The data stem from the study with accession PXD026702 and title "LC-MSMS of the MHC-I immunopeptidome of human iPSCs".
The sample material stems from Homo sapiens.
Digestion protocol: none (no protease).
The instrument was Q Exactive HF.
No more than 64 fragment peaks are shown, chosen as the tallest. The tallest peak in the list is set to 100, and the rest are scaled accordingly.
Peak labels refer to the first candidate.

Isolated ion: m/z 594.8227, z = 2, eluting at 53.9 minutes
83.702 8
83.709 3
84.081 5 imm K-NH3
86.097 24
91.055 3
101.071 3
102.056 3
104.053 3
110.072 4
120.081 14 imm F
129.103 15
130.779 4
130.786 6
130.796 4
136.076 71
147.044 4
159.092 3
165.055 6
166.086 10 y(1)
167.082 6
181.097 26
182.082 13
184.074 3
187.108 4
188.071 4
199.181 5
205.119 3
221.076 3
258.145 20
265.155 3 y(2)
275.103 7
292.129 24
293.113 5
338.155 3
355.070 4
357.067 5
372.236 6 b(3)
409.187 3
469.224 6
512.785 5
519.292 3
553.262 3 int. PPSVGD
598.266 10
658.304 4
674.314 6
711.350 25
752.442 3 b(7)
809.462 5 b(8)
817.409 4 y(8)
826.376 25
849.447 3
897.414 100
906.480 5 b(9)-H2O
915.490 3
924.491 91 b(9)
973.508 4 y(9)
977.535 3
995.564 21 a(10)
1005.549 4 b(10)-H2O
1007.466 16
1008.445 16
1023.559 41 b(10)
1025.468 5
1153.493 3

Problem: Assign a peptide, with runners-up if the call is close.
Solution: SKRPPSVGDVF, 99%
Another precursor seems to contribute: YQADIERMY, 2+, precursor 594.77. Ions: y(1) 182.08, b(2) 292.13, y(3) 469.22, y(4) 598.27, y(5) 711.35, y(6) 826.38, y(7) 897.41, b(8) 1007.47, y(8) 1025.47